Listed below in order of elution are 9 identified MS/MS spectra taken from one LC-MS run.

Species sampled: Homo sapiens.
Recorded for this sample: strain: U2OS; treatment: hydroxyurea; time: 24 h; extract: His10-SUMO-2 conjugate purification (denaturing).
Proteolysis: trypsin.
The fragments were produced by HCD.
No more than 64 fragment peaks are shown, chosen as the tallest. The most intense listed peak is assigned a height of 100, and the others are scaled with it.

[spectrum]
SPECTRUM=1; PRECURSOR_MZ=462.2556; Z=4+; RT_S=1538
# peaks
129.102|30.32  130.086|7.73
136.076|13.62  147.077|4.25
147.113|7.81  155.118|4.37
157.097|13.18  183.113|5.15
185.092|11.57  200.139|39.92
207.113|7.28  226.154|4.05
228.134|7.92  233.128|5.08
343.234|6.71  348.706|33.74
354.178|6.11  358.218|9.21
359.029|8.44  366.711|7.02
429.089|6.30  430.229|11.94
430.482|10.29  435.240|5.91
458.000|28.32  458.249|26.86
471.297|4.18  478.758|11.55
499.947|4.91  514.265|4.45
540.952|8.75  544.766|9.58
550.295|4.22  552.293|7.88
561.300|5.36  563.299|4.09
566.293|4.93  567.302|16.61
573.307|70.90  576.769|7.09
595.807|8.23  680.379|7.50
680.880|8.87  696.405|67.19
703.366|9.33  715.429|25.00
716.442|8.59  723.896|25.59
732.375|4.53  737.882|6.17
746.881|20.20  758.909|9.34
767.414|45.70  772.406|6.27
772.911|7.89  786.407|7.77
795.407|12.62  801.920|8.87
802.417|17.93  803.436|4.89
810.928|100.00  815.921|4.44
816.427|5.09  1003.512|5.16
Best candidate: KPSSSSLRNSSPIRMAK [99%]
Error: +2.3 ppm; Bonds covered: 8 of 16; Protein: PR domain zinc finger protein 2 (PRDM2, Q13029); Taxon: Homo sapiens; Precursor neutral mass: 1844.993 Da
Ions assigned: 810.93: y15++, 573.31: y16+++, 767.41: y14++, 200.14: y2-H2O, 129.10: y1-H2O, 458.00: parent-NH3++++, 458.25: parent-NH3++++ M+1, 723.90: y13++, 715.43: y6, 802.42: y15-NH3++, 567.30: b16+++, 157.10: b3++, 430.23: y16++++, 185.09: internal-PS, 430.48: y16++++ M+1, 358.22: y6++, 801.92: y15-H2O++, 680.88: y12++ M+1, 540.95: y15+++, 147.11: y1, 130.09: y1-NH3, 680.38: y12++, 566.29: b11++, 499.95: b14+++, 514.27: b10-NH3++, 226.15: b2

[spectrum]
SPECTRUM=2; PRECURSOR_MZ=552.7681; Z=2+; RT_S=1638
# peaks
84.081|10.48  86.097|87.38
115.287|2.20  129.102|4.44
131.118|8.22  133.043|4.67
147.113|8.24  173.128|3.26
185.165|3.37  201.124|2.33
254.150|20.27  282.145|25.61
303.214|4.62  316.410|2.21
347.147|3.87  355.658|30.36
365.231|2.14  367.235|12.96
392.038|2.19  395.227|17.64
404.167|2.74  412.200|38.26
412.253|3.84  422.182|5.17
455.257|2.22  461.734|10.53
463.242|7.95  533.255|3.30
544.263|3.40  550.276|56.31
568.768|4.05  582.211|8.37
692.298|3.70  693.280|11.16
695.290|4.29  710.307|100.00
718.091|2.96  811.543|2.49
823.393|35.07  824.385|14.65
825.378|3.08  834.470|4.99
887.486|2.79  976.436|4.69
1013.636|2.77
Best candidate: (pyro)-QAVLC(cam)SC(cam)RK [99%]
Error: +0.1 ppm; Bonds covered: 7 of 8; Protein: Lysine-specific demethylase 4A (KDM4A, O75164); Taxon: Homo sapiens; Precursor neutral mass: 1103.522 Da
Ions assigned: 710.31: y5, 86.10: imm L/I, 550.28: y4, 412.20: y6++, 823.39: y6, 355.66: y5++, 282.15: b3, 254.15: a3, 395.23: b4, 367.24: a4, 693.28: y5-NH3, 461.73: y7++, 84.08: imm K-NH3, 147.11: y1, 463.24: y3, 133.04: imm C(cam), 303.21: y2, 129.10: y1-H2O, 347.15: y5-NH3++, 692.30: y5-H2O, 533.26: y4-NH3

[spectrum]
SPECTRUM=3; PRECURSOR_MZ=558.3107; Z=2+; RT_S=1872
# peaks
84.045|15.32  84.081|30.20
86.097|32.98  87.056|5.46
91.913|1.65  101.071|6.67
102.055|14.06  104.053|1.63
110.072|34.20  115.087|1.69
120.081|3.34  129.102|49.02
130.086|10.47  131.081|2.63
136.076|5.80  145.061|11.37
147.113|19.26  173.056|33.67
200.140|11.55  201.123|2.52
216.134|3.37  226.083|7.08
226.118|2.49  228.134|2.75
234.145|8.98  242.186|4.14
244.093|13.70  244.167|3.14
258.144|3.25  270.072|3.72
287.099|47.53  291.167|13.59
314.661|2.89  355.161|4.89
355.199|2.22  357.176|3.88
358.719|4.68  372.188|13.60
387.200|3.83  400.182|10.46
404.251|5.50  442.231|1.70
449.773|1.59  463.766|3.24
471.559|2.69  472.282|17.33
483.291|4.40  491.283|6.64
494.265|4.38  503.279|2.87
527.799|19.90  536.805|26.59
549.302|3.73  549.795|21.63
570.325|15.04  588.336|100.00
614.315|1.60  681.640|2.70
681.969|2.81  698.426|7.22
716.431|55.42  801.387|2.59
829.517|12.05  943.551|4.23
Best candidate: (carb)-ENIKPSLGSK [90%]
Error: +7.7 ppm; Bonds covered: 9 of 9; Protein: AT-rich interactive domain-containing protein 4B (ARID4B, Q4LE39); Taxon: Homo sapiens; Precursor neutral mass: 1114.607 Da
Ions assigned: 588.34: y6, 716.43: y7, 129.10: y1-H2O, 287.10: b2, 173.06: b1, 86.10: imm L/I, 84.08: imm K-NH3, 549.80: parent-NH3++, 147.11: y1, 472.28: y9++, 84.05: imm E-H2O, 570.33: y6-H2O, 102.06: imm E, 372.19: a3, 291.17: y3, 829.52: y8, 200.14: internal-NI-CO, 145.06: a1, 130.09: y1-NH3, 400.18: b3, 234.15: y2, 698.43: y7-H2O, 491.28: y5, 404.25: y4, 87.06: imm N, 358.72: y7++, 943.55: y9, 242.19: internal-IK, 549.30: parent-H2O++, 270.07: b2-NH3, 216.13: y2-H2O, 258.14: internal-SLG, 463.77: y9-NH3++, 228.13: internal-NI, 201.12: internal-SL, 355.20: internal-PSLG, 442.23: internal-PSLGS

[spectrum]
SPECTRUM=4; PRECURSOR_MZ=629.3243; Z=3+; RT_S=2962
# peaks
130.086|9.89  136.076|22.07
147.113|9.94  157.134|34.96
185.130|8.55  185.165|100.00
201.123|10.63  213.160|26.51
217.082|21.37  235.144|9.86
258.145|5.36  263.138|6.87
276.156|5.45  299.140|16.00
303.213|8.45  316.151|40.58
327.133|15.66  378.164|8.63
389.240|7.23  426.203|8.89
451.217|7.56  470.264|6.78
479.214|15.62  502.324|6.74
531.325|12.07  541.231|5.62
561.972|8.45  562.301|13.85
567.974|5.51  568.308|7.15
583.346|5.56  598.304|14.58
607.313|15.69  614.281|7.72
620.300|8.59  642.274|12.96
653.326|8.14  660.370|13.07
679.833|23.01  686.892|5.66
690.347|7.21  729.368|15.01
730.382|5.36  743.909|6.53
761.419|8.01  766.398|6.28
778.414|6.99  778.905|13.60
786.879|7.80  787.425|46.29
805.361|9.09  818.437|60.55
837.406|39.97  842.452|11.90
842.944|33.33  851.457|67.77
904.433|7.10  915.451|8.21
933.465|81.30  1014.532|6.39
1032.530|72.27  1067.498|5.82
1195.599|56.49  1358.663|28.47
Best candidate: VITDVYYVDGTEVERK [99%]
Error: +2.2 ppm; Bonds covered: 13 of 15; Protein: TP53-binding protein 1 (TP53BP1, Q12888); Taxon: Homo sapiens; Precursor neutral mass: 1884.951 Da
Ions assigned: 185.17: a2, 933.47: y8, 1032.53: y9, 818.44: y7, 1195.60: y10, 316.15: internal-TDV, 837.41: y14++, 1358.66: y11, 213.16: b2, 679.83: y11++, 136.08: imm Y, 217.08: internal-TD, 299.14: internal-YY-CO, 327.13: internal-YY, 479.21: internal-TDVY, 729.37: y12++, 598.30: y10++, 660.37: y5, 531.33: y4, 147.11: y1, 130.09: y1-NH3, 235.14: internal-VY-CO, 426.20: internal-VYY, 378.16: internal-DVY, 303.21: y2, 915.45: y8-H2O, 761.42: y6, 786.88: y13++, 263.14: internal-VY, 1014.53: y9-H2O, 541.23: internal-DVYY

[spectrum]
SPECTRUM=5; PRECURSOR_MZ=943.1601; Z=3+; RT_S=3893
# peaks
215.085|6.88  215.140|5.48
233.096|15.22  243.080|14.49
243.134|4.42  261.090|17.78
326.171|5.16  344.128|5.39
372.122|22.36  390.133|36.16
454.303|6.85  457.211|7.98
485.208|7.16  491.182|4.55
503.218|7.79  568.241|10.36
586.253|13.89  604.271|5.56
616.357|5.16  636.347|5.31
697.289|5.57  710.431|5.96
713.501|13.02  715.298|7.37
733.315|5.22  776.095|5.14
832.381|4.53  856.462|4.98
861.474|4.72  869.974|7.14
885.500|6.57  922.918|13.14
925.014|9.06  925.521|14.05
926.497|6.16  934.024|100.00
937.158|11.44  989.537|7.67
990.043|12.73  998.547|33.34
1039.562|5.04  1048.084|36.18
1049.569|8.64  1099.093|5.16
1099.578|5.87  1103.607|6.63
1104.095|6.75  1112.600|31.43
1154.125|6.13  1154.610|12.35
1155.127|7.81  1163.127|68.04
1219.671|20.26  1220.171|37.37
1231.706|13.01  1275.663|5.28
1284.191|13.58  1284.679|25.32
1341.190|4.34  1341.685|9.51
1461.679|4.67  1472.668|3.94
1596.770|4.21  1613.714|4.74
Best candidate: EMEITEVEPPGRLDSSTQDRLIALK [90%]
Error: +5.4 ppm; Bonds covered: 11 of 24; Protein: Bromodomain-containing protein 7 (BRD7, Q9NPI1); Taxon: Homo sapiens; Precursor neutral mass: 2826.458 Da
Ions assigned: 934.02: y17++, 1163.13: y21++, 1220.17: y22++ M+1, 1048.08: y19++, 390.13: b3, 998.55: y18++, 1112.60: y20++, 372.12: b3-H2O, 1219.67: y22++, 261.09: b2, 233.10: a2, 243.08: b2-H2O, 925.52: y17-NH3++, 586.25: b5-H2O, 1284.19: y23++, 713.50: y6, 1231.71: y11, 990.04: y18-NH3++, 1154.61: y21-NH3++, 937.16: parent-H2O+++, 1341.69: b24++ M+1, 925.01: y17-H2O++, 503.22: b4, 989.54: y18-H2O++, 715.30: b6-H2O, 485.21: b4-H2O, 1104.10: y20-NH3++, 1103.61: y20-H2O++, 885.50: y16++, 1154.13: y21-H2O++, 604.27: b5, 215.14: internal-IT, 636.35: internal-PPGRLD, 1275.66: y23-NH3++, 733.32: b6, 326.17: internal-VEP, 616.36: y11++, 1039.56: y19-NH3++, 856.46: y23+++, 832.38: b7, 243.13: internal-EI, 1341.19: b24++, 1596.77: b14

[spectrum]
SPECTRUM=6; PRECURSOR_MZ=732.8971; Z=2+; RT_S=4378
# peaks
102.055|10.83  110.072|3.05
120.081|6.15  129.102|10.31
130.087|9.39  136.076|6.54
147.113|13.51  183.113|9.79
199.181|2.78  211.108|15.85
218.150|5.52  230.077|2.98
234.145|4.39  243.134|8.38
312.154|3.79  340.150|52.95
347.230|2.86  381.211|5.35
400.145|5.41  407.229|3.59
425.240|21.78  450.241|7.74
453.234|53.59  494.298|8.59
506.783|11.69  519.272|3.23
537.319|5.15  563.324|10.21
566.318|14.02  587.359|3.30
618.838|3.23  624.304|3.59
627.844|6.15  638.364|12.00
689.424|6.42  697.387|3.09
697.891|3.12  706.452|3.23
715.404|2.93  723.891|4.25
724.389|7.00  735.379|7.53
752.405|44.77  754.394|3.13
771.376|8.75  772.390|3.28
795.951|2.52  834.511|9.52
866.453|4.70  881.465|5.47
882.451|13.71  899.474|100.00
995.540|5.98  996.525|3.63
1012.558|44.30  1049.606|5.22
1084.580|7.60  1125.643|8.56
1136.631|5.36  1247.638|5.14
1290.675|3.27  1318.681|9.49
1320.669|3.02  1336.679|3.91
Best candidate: (pyro)-QVELLFNTRYAK [99%]
Error: +1.6 ppm; Bonds covered: 10 of 11; Protein: General transcription factor II-I repeat domain-containing protein 1 (GTF2IRD1, Q9UHL9); Taxon: Homo sapiens; Precursor neutral mass: 1463.780 Da
Ions assigned: 899.47: y7, 453.23: b4, 340.15: b3, 752.41: y6, 1012.56: y8, 425.24: a4, 211.11: b2, 566.32: b5, 882.45: y7-NH3, 147.11: y1, 638.36: y5, 506.78: y8++, 102.06: imm E, 129.10: y1-H2O, 563.32: y9++, 183.11: a2, 1318.68: b11, 130.09: y1-NH3, 1125.64: y9, 243.13: internal-EL, 450.24: y7++, 1084.58: b9, 735.38: y6-NH3, 724.39: parent-NH3++, 136.08: imm Y, 120.08: imm F, 627.84: y10++, 995.54: y8-NH3, 218.15: y2, 881.47: y7-H2O, 381.21: y3, 537.32: y4, 1247.64: b10, 723.89: parent-H2O++, 312.15: a3, 519.27: internal-FNTR, 618.84: y10-H2O++

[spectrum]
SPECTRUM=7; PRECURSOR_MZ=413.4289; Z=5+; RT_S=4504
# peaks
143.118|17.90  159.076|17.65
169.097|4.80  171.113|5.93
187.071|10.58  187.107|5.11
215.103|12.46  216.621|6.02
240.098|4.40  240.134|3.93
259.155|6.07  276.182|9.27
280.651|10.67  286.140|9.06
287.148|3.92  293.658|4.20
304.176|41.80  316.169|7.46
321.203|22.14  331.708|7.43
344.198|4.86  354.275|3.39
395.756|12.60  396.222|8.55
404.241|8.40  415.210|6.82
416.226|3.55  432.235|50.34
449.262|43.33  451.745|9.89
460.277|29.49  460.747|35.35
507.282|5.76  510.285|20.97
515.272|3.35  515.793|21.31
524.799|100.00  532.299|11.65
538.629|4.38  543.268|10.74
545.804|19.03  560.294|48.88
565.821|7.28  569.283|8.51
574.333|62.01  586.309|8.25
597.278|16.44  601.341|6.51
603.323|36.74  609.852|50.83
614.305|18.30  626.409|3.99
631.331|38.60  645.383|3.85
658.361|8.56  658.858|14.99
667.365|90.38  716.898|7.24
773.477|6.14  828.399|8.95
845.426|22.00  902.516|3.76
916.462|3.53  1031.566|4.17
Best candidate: RFQQAVDAVEEFLRRAK [99%]
Error: +0.4 ppm; Bonds covered: 10 of 16; Protein: Cytokine-like nuclear factor N-PAC (GLYR1, Q49A26); Taxon: Homo sapiens; Precursor neutral mass: 2062.108 Da
Ions assigned: 524.80: y8++, 667.37: y11++, 574.33: y9++, 609.85: y10++, 432.24: b3, 560.29: b4, 304.18: b2, 631.33: b5, 460.28: y7++, 845.43: b7, 515.79: y8-H2O++, 614.31: b5-NH3, 143.12: internal-AV-CO, 159.08: internal-DA-CO, 658.86: y11-NH3++, 395.76: y6++, 215.10: internal-VD, 532.30: a4, 543.27: b4-NH3, 280.65: b4++, 187.07: internal-DA, 276.18: a2, 286.14: internal-AVD, 828.40: b7-NH3, 658.36: y11-H2O++, 404.24: a3, 316.17: b5++, 565.82: y9-NH3++, 716.90: y12++, 415.21: b3-NH3, 601.34: y10-NH3++, 773.48: y6-NH3, 216.62: b3++, 171.11: internal-AV, 187.11: internal-VD-CO, 1031.57: y8-NH3, 626.41: y5-NH3, 287.15: b2-NH3, 902.52: y7-NH3, 916.46: b8

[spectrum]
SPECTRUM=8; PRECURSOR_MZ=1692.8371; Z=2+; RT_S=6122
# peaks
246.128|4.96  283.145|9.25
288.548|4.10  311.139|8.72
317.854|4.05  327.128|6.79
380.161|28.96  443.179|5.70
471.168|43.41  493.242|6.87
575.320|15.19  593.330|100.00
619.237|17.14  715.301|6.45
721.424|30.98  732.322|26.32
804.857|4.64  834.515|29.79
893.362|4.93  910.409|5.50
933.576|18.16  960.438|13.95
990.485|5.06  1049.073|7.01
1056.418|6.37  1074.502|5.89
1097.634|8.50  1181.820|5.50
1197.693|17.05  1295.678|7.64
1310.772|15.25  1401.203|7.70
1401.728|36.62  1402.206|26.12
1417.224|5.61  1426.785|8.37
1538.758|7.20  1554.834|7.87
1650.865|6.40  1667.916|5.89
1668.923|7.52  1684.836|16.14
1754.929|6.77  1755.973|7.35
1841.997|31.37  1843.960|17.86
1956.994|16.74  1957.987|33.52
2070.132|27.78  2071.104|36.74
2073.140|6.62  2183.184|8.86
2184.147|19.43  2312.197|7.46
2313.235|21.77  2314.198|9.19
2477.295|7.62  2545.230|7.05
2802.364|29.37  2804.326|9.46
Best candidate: FYC(cam)LPDNYEIIDSSLEDITYVLKPTFTK [99%]
Error: +2.2 ppm; Bonds covered: 17 of 27; Protein: Ubiquitin carboxyl-terminal hydrolase 39 (USP39, Q53GS9); Taxon: Homo sapiens; Precursor neutral mass: 3383.660 Da
Ions assigned: 593.33: y5, 471.17: b3, 1957.99: y17 M+1, 1842.00: y16, 721.42: y6, 834.52: y7, 2070.13: y18, 732.32: internal-PDNYEI, 933.58: y8, 619.24: internal-PDNYE, 1197.69: y10, 1956.99: y17, 1310.77: y11, 575.32: y5-H2O, 283.15: a2, 2183.18: y19, 311.14: b2, 1554.83: y13, 1401.20: y24++, 1668.92: y14 M+1, 2312.20: y20, 327.13: internal-PDN, 1754.93: y15, 1056.42: b8-NH3, 1667.92: y14, 443.18: a3, 893.36: b7-NH3

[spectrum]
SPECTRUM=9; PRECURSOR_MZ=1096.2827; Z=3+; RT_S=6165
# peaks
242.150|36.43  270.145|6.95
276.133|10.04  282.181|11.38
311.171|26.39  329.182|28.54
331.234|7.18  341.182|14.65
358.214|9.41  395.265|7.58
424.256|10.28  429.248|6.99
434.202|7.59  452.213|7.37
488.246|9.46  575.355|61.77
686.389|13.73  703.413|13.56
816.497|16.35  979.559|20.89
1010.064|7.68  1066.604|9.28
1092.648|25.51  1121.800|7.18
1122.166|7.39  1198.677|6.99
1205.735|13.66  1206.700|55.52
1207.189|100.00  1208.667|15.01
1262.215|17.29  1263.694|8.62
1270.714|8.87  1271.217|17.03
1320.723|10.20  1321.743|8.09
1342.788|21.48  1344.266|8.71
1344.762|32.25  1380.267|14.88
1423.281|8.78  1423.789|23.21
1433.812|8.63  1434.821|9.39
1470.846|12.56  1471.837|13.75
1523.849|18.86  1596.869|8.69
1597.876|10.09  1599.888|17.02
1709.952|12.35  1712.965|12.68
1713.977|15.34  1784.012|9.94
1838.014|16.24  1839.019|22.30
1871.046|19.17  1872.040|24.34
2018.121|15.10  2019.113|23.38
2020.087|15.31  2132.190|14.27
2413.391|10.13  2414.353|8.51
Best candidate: LQSLSAFQPALLFSALEQHILYLQPFLAK [99%]
Error: +3.0 ppm; Bonds covered: 20 of 28; Protein: MAP3K12-binding inhibitory protein 1 (MBIP, Q9NS73); Taxon: Homo sapiens; Precursor neutral mass: 3285.826 Da
Ions assigned: 575.36: y5, 1206.70: y21++, 242.15: b2, 329.18: b3, 311.17: b3-H2O, 1092.65: y9, 1872.04: y16 M+1, 2019.11: y17 M+1, 1423.79: y25++ M+1, 1342.79: y11, 979.56: y8, 1871.05: y16, 1262.22: y22-NH3++, 1271.22: y22++ M+1, 1599.89: y13, 816.50: y7, 1713.98: y14 M+1, 2018.12: y17, 1471.84: y12 M+1, 686.39: y6-NH3, 1205.74: y10, 703.41: y6, 1712.97: y14, 1470.85: y12, 282.18: internal-PAL, 424.26: b4-H2O, 276.13: internal-FQ, 1784.01: y15, 358.21: internal-PFL, 1270.71: y22++, 1423.28: y25++, 1344.27: y23++, 434.20: internal-SAFQ, 395.27: internal-PALL, 331.23: y3, 429.25: internal-PFLA